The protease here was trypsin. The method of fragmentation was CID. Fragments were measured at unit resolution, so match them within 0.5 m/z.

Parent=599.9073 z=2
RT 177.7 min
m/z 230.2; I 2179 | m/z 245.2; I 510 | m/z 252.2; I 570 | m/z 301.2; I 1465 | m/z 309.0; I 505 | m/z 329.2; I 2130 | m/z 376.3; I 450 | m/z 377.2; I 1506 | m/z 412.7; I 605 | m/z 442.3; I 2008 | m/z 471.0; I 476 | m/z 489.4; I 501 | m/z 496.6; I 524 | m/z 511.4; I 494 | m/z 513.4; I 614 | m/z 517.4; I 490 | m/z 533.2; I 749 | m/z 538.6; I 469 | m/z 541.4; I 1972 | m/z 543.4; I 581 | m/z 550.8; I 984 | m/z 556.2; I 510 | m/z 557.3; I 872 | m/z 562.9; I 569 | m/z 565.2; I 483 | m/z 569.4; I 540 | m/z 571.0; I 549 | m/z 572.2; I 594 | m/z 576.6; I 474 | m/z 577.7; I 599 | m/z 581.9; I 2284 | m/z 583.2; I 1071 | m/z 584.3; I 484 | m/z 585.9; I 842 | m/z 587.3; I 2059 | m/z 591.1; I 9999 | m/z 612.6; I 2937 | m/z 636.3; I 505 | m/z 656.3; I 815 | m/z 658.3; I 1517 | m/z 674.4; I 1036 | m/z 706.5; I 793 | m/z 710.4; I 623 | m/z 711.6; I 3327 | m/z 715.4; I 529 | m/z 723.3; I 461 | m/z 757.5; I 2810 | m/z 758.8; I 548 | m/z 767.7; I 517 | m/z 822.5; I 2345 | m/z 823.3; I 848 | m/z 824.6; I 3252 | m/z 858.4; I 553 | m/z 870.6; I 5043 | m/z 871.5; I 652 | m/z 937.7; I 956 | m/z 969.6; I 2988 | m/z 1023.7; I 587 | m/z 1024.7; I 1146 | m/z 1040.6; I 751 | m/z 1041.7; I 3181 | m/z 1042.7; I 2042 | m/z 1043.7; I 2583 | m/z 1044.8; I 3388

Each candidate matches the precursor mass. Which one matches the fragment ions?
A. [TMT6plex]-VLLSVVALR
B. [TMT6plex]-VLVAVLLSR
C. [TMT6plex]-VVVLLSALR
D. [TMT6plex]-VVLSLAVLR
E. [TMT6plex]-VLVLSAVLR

It is B, [TMT6plex]-VLVAVLLSR.

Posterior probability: 0.99
Matched peaks:
| m/z | ion |
|---|---|
| 245.2 | y2-NH3 |
| 301.2 | a1 |
| 329.2 | b1 |
| 442.3 | b2 |
| 513.4 | a3 |
| 541.4 | b3 |
| 569.4 | y5-H2O |
| 587.3 | y5 |
| 591.1 | precursor-H2O²⁺ |
| 612.6 | b4 |
| 658.3 | y6 |
| 711.6 | b5 |
| 757.5 | y7 |
| 824.6 | b6 |
| 870.6 | y8 |
| 871.5 | y8+i |
| 937.7 | b7 |
| 1024.7 | b8 |